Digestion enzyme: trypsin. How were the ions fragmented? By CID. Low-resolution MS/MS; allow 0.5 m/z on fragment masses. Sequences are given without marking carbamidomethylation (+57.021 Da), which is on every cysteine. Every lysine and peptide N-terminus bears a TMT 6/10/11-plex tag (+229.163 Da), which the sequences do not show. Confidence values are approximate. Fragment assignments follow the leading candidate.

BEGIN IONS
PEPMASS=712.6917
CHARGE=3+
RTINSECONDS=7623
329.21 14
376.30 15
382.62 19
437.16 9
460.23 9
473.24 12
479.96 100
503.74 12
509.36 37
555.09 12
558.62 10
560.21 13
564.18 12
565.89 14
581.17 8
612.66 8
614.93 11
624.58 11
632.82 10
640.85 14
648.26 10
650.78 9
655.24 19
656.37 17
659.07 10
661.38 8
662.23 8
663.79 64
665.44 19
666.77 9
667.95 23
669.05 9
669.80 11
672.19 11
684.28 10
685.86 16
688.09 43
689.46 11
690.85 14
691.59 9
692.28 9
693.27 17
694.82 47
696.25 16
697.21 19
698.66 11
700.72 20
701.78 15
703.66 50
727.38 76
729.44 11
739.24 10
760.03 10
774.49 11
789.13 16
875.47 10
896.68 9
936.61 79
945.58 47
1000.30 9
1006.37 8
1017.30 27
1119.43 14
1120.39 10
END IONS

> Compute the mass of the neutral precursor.
The calculation (m/z − 1.00728) × 3 returns 2135.053 Da.

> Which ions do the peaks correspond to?
y4 (564.18), y8 (1017.30), y8(2+) (509.36), y9(2+) +L (565.89), y12(2+) +PPE (727.38), b1 +V (329.21), b11(2+) (729.44), y5-NH3 (662.23), b4-H2O (665.44), b10-H2O(2+) (663.79)

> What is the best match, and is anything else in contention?
VPEQPPELPQLDS(ph)QHL
Est. probability: 99%

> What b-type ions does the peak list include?
b1 and b11.

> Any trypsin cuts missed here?
No missed cleavages.

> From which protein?
Nucleobindin-1 (Nucb1, Q02819), residues 444 to 459.